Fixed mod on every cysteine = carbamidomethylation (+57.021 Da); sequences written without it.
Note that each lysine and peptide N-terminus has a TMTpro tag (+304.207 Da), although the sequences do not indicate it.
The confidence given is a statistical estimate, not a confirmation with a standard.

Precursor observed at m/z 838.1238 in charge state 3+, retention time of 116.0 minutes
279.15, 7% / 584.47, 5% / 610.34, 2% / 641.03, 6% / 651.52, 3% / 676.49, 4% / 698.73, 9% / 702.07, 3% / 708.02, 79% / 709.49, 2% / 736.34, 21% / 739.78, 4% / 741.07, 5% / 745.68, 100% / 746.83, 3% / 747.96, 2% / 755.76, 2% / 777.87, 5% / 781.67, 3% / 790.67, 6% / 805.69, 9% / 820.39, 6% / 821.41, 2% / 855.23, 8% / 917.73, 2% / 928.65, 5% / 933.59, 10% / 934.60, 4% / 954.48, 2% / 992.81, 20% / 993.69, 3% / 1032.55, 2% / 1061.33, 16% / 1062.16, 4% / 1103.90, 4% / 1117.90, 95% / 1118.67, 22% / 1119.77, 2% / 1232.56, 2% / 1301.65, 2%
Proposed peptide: SFAPILPHLAEEVFQHIPY 99%
Elemental formula: C115[13C]7H179N25[15N]2O30 | Monoisotopic mass: 2511.3487 Da | Backbone bonds with an ion: 12 of 18 | Protein match: Isoleucine--tRNA ligase, mitochondrial (IARS2, Q9NSE4) | Residues: 833-851 | Neutral mass: 2511.350 Da | Cleavage: one end was not made by the enzyme | Stretches of unproven order: S1-A3, P4-I5, P7-H8, H16-I17, P18-Y19
Explained peaks: b17+++ = 745.68 | b17++ = 1117.90 | y18+++ or b16+++ = 708.02 | b15++ = 992.81 | b16++ or y18++ = 1061.33 | b6 = 933.59 | b12++ = 805.69 | b13++ = 855.23 | y2 = 279.15 | b9++ = 641.03 | b5 = 820.39 | y13++ = 790.67 | b11++ = 741.07 | b8++ = 584.47 | b14++ = 928.65 | b6 M+1 = 934.60 | b10++ = 676.49 | b5 M+1 = 821.41 | b3 = 610.34 | y10 = 1232.56 | y8 = 1032.55

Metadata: The sample was obtained from Homo sapiens. Recorded for this sample: material: retina (macular punch inferior to fovea); mixed in multiplex: post-mortem interval 12 h and 18 h, 7 donors; fraction: high pH fraction 32% acetonitrile. The protease here was trypsin. Fragmentation: CID; instrument: Orbitrap Eclipse. MS2 resolution: low (0.5 m/z tolerance).